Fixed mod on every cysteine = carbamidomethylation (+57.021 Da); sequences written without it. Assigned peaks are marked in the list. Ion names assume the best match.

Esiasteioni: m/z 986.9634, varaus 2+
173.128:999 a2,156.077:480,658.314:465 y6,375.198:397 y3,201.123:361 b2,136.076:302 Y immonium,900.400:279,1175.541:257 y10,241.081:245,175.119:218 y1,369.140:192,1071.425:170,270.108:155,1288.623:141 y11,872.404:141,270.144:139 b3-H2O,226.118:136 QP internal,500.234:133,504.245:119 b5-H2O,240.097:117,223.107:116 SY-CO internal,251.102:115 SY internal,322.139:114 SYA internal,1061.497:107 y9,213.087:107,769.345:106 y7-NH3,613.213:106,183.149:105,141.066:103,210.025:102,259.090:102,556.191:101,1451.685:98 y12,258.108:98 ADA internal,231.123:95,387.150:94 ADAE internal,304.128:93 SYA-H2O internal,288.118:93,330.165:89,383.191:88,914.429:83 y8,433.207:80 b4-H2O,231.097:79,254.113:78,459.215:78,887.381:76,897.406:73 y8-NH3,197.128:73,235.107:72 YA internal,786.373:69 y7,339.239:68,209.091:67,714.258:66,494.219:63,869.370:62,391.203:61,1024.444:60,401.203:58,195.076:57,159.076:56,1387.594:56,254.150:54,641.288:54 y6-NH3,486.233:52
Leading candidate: SLSYAYINFQQPADAER
Certainty: 90%
Mods: none | Molecular formula: C88H129N23O29 | Precursor error: -10.3 ppm | Matched intensity: 54% | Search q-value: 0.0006 | Precursor neutral mass: 1971.912 Da | Order taken from the database: S1-L2, S3-A5, P12-D14, A15-E16

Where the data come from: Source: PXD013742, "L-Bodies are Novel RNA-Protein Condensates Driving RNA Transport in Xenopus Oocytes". organism=Xenopus laevis. Sample conditions: material: oocyte lysate, cross-linked, size-exclusion void-volume fractions; time: stage II oocyte. Protein digestion was performed with trypsin. Instrument = Q Exactive.